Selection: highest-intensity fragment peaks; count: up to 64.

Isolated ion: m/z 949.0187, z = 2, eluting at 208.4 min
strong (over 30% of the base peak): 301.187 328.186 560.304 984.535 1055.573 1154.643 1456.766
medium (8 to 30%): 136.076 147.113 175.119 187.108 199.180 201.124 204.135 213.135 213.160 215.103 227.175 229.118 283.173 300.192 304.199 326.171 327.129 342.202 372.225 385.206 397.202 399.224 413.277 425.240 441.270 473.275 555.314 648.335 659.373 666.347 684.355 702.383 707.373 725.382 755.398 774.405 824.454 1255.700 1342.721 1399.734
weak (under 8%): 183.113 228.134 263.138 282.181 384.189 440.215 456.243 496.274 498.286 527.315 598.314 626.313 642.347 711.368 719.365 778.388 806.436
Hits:
1) VDLLGGSTVAPLDVSTAPGK - 99%
Error: +1.3 ppm; Intensity explained: 76%; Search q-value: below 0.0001; Protein: RIMS-binding protein 2 (RIMBP2, A0A2R8M5L9)
Explained peaks:
- 147.113: y1
- 183.113: internal TV-H2O
- 187.108: a2
- 199.180: internal LL-CO
- 201.124: internal TV
- 204.135: y2
- 215.103: b2
- 227.175: internal LL
- 228.134: internal LGG
- 229.118: internal DL
- 282.181: internal APL
- 300.192: a3
- 301.187: y3
- 326.171: internal PLD
- 328.186: b3
- 342.202: internal DLL
- 372.225: y4
- 399.224: internal DLLG
- 413.277: a4
- 425.240: internal PLDV
- 441.270: b4
- 456.243: y5-NH3
- 473.275: y5
- 527.315: a6
- 555.314: b6
- 560.304: y6
- 642.347: b7
- 659.373: y7
- 725.382: b8-H2O
- 774.405: y8
- 824.454: b9-H2O
- 984.535: y10
- 1055.573: y11
- 1154.643: y12
- 1255.700: y13
- 1342.721: y14
- 1399.734: y15
- 1456.766: y16

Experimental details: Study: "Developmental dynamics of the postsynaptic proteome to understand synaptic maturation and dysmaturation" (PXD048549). Species in the dataset: Callithrix jacchus and Mus musculus. Sample conditions: health: normal; time: adult; extract: postsynaptic density fraction. The digestion used trypsin. Run on Q Exactive HF-X, fragmented with HCD.